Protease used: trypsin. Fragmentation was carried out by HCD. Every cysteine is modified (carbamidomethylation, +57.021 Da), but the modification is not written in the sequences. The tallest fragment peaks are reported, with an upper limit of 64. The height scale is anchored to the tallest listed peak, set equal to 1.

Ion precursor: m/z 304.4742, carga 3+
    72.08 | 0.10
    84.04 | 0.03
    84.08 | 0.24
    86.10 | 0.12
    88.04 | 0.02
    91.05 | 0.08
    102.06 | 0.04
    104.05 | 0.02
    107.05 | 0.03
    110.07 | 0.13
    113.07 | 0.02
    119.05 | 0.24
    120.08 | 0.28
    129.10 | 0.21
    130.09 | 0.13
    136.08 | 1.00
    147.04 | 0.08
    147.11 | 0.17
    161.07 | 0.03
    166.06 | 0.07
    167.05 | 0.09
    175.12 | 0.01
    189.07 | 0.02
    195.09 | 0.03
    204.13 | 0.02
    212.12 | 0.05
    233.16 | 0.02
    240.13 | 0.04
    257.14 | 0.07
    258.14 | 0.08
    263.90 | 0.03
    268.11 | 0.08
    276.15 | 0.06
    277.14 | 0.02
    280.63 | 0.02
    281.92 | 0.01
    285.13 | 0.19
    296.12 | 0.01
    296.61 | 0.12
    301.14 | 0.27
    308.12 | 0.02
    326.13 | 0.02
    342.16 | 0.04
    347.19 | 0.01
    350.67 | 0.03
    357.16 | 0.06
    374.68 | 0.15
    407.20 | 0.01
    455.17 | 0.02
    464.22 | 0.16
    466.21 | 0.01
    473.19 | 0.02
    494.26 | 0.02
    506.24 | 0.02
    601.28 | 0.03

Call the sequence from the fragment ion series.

Precursor m/z 304.4742 at 3+ works out to 910.401 Da neutral mass.

y series, C-terminal residue first, counted from water plus a proton (19.018):
y1 147.11: +128.09 = K
y2 276.15: +129.04 = E
y3 407.20: +131.05 = M
y4 464.22: +57.02 = G
y5 601.28: +137.06 = H
From the end of the y ladder to the whole peptide (MH+): 310.13 = a gap that may be F + Y (this step gives no order)

Combined: <310.13>HGMEK. These steps give only the mass of each gap.

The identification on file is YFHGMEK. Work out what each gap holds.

310.13 Da is YF, whose residues add up to 310.132.
Its calculated mass is 910.401 Da, and the precursor gives 910.401.

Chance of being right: 0.99
Fragment assignments: 84.04 -> Imm-E-18, 84.08 -> Imm-K-17, 102.06 -> Imm-E, 104.05 -> Imm-M, 110.07 -> Imm-H, 120.08 -> Imm-F, 129.10 -> y1-18, 130.09 -> y1-17, 136.08 -> Imm-Y, 147.11 -> y1, 161.07 -> GM-28 internal, 189.07 -> GM internal, 195.09 -> HG internal, 257.14 -> FH-28 internal, 258.14 -> y2-18, 276.15 -> y2, 285.13 -> FH internal, 301.14 -> y5(2+), 326.13 -> HGM internal, 342.16 -> FHG internal, 374.68 -> y6(2+), 407.20 -> y3, 455.17 -> HGME internal, 464.22 -> y4, 473.19 -> FHGM internal, 601.28 -> y5